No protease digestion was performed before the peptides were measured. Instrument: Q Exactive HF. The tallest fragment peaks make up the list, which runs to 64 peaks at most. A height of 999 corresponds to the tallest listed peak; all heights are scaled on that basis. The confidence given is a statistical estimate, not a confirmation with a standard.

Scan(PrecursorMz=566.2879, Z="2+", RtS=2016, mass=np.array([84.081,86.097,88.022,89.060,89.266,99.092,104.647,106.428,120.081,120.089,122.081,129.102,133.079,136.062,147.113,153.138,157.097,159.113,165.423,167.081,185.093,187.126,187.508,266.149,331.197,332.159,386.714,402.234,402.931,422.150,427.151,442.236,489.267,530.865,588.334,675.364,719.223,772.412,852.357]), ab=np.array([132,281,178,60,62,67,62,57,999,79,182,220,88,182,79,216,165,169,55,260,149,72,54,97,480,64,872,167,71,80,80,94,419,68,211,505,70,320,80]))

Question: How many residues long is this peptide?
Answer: Residues: 11.

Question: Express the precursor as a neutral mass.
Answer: A neutral mass of 1130.561 Da follows from (m/z − 1.00728) × 2.

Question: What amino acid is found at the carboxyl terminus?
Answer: K = lysine.

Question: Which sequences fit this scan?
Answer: [Gln->pyro-Glu]-QTFPSVSAPSK - near certain, 99%

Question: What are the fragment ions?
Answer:
| m/z | ion |
|---|---|
| 147.113 | y1 |
| 331.197 | y3 |
| 402.234 | y4 |
| 489.267 | y5 |
| 588.334 | y6 |
| 675.364 | y7 |
| 772.412 | y8 |
| 386.714 | y8++ |
| 129.102 | y1-H2O |
| 185.093 | a2 |
| 332.159 | a3 |
| 84.081 | immonium K-NH3 |
| 120.081 | immonium F |

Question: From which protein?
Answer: Double-stranded RNA-specific adenosine deaminase (ADAR, P55265), residues 655 to 665.

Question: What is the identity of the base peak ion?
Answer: Ion immonium F is the peak at m/z 120.081: the immonium ion of phenylalanine.